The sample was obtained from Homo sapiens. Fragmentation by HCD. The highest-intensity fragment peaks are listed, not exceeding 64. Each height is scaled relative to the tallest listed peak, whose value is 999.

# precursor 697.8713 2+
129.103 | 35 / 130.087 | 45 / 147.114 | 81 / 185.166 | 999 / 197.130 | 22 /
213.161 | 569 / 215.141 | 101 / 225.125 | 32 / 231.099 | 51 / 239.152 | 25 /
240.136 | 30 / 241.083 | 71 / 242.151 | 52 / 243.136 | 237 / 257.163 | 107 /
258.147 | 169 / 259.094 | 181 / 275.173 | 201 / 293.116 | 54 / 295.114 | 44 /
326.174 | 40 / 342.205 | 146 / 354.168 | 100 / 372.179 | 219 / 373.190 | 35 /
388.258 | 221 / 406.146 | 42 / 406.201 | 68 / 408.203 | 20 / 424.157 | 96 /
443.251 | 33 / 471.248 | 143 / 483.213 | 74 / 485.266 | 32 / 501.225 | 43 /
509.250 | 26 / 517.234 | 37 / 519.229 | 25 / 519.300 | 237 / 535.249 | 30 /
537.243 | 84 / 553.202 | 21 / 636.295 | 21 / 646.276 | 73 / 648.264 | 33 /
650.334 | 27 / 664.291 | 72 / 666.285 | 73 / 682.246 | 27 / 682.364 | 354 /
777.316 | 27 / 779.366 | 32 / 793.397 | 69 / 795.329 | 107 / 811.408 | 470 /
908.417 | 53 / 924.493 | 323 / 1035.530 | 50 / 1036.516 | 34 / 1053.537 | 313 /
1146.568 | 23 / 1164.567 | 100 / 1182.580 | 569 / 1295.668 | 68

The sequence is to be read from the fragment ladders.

With a charge of 2+, the precursor at m/z 697.8713 amounts to 1393.728 Da as a neutral molecule.

With water plus a proton (19.018) as the starting point, the y ladder from the C-terminus reads:
y1 147.114: +128.096 = K
y2 275.173: +128.059 = Q
y3 388.258: +113.085 = L/I
y4 519.300: +131.042 = M
y5 682.364: +163.064 = Y
y6 811.408: +129.044 = E
y7 924.493: +113.085 = L/I
y8 1053.537: +129.044 = E
y9 1182.580: +129.043 = E
y10 1295.668: +113.088 = L/I
MH+ minus the last y ion: 99.07 = V

Reading from the N-terminal end, the b series starts at a proton (1.007):
b2 213.161: +212.154 = a gap that could be L/I + V
b3 342.205: +129.044 = E
b4 471.248: +129.043 = E

The peptide in the match is VLEEIEYMIQK, at 1393.716 Da by calculation. The ladders do not distinguish L from I.

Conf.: 99%
Interpreted peaks:
m/z 129.10: y1-H2O
m/z 130.09: y1-NH3
m/z 147.11: y1
m/z 185.17: a2
m/z 213.16: b2
m/z 215.14: internal LE-CO
m/z 225.13: internal LE-H2O
m/z 231.10: internal EE-CO
m/z 241.08: internal EE-H2O
m/z 242.15: internal IQ
m/z 243.14: internal LE
m/z 257.16: y2-H2O
m/z 258.15: y2-NH3
m/z 259.09: internal EE
m/z 275.17: y2
m/z 293.12: internal EY
m/z 295.11: internal YM
m/z 342.21: b3
m/z 354.17: internal LEE-H2O
m/z 372.18: internal LEE
m/z 388.26: y3
m/z 406.15: internal EYM-H2O
m/z 406.20: internal IEY
m/z 424.16: internal EYM
m/z 443.25: a4
m/z 471.25: b4
m/z 485.27: internal LEEI
m/z 501.23: internal EEIE
m/z 519.30: y4
m/z 537.24: internal IEYM
m/z 682.36: y5
m/z 793.40: y6-H2O
m/z 811.41: y6
m/z 924.49: y7
m/z 1035.53: y8-H2O
m/z 1036.52: y8-NH3
m/z 1053.54: y8
m/z 1164.57: y9-H2O
m/z 1182.58: y9
m/z 1295.67: y10